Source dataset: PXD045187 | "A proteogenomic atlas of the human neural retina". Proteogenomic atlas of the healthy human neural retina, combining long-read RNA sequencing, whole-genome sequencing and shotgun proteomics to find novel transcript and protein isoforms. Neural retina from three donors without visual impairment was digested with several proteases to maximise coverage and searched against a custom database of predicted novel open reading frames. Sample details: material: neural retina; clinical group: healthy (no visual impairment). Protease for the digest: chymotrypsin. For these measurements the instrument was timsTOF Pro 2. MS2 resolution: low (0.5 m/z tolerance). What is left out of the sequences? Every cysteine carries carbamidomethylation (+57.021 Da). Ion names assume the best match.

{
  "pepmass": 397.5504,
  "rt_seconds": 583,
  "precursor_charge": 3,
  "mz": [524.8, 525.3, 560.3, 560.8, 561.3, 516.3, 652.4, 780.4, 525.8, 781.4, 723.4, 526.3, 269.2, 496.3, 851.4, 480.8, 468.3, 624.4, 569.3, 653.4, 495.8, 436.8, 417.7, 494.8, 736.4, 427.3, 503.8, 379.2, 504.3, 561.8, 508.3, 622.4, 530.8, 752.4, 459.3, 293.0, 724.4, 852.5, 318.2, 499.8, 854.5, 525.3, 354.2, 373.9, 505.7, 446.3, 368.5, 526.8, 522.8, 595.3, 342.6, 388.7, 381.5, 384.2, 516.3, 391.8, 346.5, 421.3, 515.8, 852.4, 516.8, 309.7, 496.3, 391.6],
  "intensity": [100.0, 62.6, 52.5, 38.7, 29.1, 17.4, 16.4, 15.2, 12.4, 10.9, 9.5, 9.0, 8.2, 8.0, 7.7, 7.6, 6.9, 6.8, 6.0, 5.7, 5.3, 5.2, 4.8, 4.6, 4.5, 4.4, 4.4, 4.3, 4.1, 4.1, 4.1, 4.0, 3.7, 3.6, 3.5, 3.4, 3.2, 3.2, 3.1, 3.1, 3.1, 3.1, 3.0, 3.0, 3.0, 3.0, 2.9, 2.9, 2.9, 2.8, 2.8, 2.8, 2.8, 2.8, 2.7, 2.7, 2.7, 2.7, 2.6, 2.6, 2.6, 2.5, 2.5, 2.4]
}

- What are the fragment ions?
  {"y2 +HL": 269.2, "y4 +QQ": 525.3, "y5 +P": 622.4, "y6 +N": 736.4, "y8++ +VR": 496.3, "y9++ +G": 524.8, "y10++ +A": 560.3, "b6": 569.3, "y3-H2O": 379.2, "y4-NH3": 508.3}

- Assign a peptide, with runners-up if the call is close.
  AAGVRNPQQHL
Confidence: very strong, 99%

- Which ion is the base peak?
  m/z 524.8 is identified as y9++, representing the last 9 residues (GVRNPQQHL), charge 2+.